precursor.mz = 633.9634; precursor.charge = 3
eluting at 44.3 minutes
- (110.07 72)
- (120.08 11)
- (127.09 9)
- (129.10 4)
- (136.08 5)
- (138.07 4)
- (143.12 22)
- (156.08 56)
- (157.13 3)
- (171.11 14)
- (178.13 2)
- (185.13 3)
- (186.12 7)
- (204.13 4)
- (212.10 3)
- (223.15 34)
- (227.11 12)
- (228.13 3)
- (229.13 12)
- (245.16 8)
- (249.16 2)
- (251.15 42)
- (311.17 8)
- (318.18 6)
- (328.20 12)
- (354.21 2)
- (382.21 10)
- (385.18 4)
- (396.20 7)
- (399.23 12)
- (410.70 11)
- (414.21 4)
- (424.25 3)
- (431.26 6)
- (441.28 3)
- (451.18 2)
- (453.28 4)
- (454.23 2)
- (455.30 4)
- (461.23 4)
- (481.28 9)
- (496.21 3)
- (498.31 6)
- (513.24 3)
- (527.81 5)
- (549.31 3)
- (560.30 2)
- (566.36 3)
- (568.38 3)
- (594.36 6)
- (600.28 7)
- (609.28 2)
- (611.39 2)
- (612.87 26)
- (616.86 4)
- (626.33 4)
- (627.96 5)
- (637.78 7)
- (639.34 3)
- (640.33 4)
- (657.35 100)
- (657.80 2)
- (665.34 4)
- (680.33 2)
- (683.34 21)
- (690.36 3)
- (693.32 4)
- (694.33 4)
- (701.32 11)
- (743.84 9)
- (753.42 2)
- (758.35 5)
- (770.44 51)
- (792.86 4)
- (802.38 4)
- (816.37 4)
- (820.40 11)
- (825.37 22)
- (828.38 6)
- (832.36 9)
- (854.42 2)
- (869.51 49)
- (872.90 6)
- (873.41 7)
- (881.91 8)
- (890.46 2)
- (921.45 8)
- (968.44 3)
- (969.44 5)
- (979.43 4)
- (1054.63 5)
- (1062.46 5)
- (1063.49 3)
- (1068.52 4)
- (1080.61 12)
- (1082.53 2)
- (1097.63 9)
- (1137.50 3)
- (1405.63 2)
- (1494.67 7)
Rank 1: HLYTADMFTHGIQSAAH, 99%
Elemental formula: C84H122N24O25S
Matched intensity: 51%
Bonds covered: 15 of 16
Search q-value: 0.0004
Taxon: Homo sapiens
Fragment matches: imm(H) at 110.07 | imm(F) at 120.08 | imm(Y) at 136.08 | y1-H2O at 138.07 | internal GI-CO at 143.12 | y1 at 156.08 | internal GI at 171.11 | a2 at 223.15 | y2 at 227.11 | b2 at 251.15 | y4 at 385.18 | b3-H2O at 396.20 | y8(2+) at 410.70 | b3 at 414.21 | internal YTAD at 451.18 | y9(2+) at 461.23 | y5-NH3 at 496.21 | y5 at 513.24 | y11(2+) at 600.28 | b10(2+) at 609.28 | y6 at 626.33 | prec-H2O(3+) at 627.96 | b11(2+) at 637.78 | y12(2+) at 657.80 | y7-H2O at 665.34 | y7 at 683.34 | y13(2+) at 693.32 | b12(2+) at 694.33 | b6 at 701.32 | y14(2+) at 743.84 | b13(2+) at 758.35 | b14-H2O(2+) at 792.86 | y15-H2O(2+) at 816.37 | y8 at 820.40 | y15(2+) at 825.37 | b15-H2O(2+) at 828.38 | b7 at 832.36 | b16(2+) at 872.90 | y16-NH3(2+) at 873.41 | y16(2+) at 881.91 | y9 at 921.45 | b8 at 979.43 | b9-H2O at 1062.46 | y10 at 1068.52

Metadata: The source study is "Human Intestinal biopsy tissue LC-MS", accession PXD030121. Organism of origin: Homo sapiens. Conditions of this sample: material: colon biopsy tissue; clinical group: severe ulcerative colitis; treatment: none (no infliximab history). For digestion, trypsin was used. Which instrument and fragmentation? Orbitrap Exploris 480 and HCD.